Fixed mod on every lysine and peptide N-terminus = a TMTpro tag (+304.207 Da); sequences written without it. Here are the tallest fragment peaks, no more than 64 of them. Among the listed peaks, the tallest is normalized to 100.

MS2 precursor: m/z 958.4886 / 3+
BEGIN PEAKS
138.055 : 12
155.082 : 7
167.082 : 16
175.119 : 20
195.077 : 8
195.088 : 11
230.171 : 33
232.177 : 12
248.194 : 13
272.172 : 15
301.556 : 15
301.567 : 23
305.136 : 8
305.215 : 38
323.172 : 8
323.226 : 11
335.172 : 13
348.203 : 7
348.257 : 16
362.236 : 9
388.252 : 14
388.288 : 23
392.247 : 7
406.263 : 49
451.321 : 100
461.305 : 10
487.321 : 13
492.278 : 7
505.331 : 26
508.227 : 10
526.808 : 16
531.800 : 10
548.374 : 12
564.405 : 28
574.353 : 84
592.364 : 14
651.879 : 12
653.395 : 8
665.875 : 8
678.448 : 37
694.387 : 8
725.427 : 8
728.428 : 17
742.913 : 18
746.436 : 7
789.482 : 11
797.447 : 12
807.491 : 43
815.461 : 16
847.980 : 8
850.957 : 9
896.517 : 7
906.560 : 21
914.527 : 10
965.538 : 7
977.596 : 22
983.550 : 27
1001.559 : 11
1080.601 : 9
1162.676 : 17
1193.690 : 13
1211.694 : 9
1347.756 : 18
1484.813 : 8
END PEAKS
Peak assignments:
y1+: 451.321
b3-H2O+: 574.353
b1+: 406.263
y4+: 807.491
tag ion: 305.215
y3+: 678.448
y2+: 564.405
b2+: 505.331
y6+: 977.596
y5+: 906.560
y11++: 742.913
y10+: 1347.756
b5-H2O+: 728.428
y8+: 1162.676
b6-H3PO4+: 815.461
b3+: 592.364
b2-H2O+: 487.321
y4-H2O+: 789.482
HG internal: 195.088
b7-H3PO4+: 914.527
y11+: 1484.813
y13++: 847.980
y10-NH3++: 665.875
PIH internal: 348.203
b5+: 746.436
PG internal: 155.082
Best match: TVSPGS[+79.9663]VS[+79.9663]PIHGQGQAVENLK (good, 95%)
Elemental formula: C106[13C]14H201N29[15N]4O43P2
Monoisotopic mass: 2872.4382 Da
Intensity explained: 57%
Bond coverage: 14 of 20
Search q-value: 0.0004
Precursor neutral mass: 2872.444 Da

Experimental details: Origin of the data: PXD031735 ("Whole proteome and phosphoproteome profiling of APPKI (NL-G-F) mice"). Sampled organism(s): Mus musculus. Sample details: material: brain. The proteins had been digested by trypsin. Fragmentation by HCD; spectra measured on Q Exactive HF.